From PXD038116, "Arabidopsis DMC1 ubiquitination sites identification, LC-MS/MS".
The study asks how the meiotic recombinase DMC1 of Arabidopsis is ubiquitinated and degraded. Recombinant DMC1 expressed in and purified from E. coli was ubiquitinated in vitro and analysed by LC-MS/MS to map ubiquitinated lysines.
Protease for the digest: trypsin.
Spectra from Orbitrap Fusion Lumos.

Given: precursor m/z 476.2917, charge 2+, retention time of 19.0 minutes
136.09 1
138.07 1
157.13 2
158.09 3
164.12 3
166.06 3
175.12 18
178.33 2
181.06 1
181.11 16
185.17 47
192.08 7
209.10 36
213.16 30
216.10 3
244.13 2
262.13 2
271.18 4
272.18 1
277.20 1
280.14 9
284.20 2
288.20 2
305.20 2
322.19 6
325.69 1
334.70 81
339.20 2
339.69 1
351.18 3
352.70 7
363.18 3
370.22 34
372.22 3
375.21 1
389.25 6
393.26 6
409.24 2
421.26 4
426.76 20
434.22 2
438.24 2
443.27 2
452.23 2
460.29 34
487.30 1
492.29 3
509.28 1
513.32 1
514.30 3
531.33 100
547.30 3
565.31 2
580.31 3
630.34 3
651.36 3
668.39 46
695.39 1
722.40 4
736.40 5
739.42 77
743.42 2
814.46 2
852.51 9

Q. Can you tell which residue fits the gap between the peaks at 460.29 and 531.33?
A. Gap of 71.04 observed, consistent with residue mass 71.04 for alanine (A).

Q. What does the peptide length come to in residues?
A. Length: 9 residues.

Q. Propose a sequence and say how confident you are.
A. VLAHAATIR
Confidence: secure, 99%

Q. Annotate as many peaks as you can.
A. y(1)-NH3+ = 158.09 | y(1)+ = 175.12 | internal AH-CO = 181.11 | a(2)+ = 185.17 | internal AH = 209.10 | b(2)+ = 213.16 | internal AAT = 244.13 | y(2)-NH3+ = 271.18 | internal AHA = 280.14 | b(3)+ = 284.20 | y(2)+ = 288.20 | internal LAH = 322.19 | y(6)-H2O++ = 325.69 | y(6)++ = 334.70 | internal AHAA = 351.18 | y(7)++ = 370.22 | y(3)-NH3+ = 372.22 | y(3)+ = 389.25 | a(4)+ = 393.26 | b(4)+ = 421.26 | y(8)++ = 426.76 | y(4)-NH3+ = 443.27 | y(4)+ = 460.29 | b(5)+ = 492.29 | y(5)-H2O+ = 513.32 | y(5)-NH3+ = 514.30 | y(5)+ = 531.33 | y(6)-NH3+ = 651.36 | y(6)+ = 668.39 | y(7)-NH3+ = 722.40 | y(7)+ = 739.42 | y(8)+ = 852.51

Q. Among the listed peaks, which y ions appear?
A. y1, y2, y3, y4, y5, y6, y7 and y8.

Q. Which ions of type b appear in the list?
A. b2, b3, b4 and b5.

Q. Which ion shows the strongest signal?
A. It is y(5)+ at m/z 531.33: the last 5 residues (AATIR), charge 1+.